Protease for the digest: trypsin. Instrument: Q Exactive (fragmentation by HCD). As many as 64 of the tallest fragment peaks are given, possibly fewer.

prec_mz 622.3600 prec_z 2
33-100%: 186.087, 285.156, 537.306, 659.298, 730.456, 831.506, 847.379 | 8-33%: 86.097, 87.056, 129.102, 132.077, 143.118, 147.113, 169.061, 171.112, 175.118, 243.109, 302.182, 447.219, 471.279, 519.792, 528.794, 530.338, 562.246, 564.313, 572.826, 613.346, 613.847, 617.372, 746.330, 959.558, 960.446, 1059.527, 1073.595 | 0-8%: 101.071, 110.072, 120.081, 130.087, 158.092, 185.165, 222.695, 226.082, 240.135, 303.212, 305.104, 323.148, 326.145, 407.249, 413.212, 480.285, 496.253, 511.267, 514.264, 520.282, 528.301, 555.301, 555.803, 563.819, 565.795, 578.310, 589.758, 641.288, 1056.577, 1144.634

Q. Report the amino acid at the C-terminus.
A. R = arginine.

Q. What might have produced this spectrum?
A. VANQTLSNLKR
P(correct): 0.99

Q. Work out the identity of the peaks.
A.
Imm-L/I 86.097
Imm-N 87.056
Imm-Q 101.071
a2 143.118
y1-NH3 158.092
b2 171.112
y1 175.118
int(AN) 186.087
int(NQ) 243.109
b3 285.156
y2 303.212
y7-H2O²⁺ 407.249
b4 413.212
y8-H2O²⁺ 471.279
y8²⁺ 480.285
b5-H2O 496.253
b5 514.264
y9-H2O²⁺ 528.301
y9-NH3²⁺ 528.794
y4 530.338
y9²⁺ 537.306
y10-H2O²⁺ 563.819
y10-NH3²⁺ 564.313
y10²⁺ 572.826
parent-H2O²⁺ 613.346
parent-NH3²⁺ 613.847
y5 617.372
y6 730.456
y7 831.506
y8 959.558
y9-NH3 1056.577
y9 1073.595
y10 1144.634

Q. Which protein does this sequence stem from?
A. Tyrosinase copper-binding domain-containing protein (PSYICH_LOCUS2862, A0A9P0CNQ5), residues 288 to 298.

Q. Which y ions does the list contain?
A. y1, y2, y4, y5, y6, y7, y8, y9 and y10.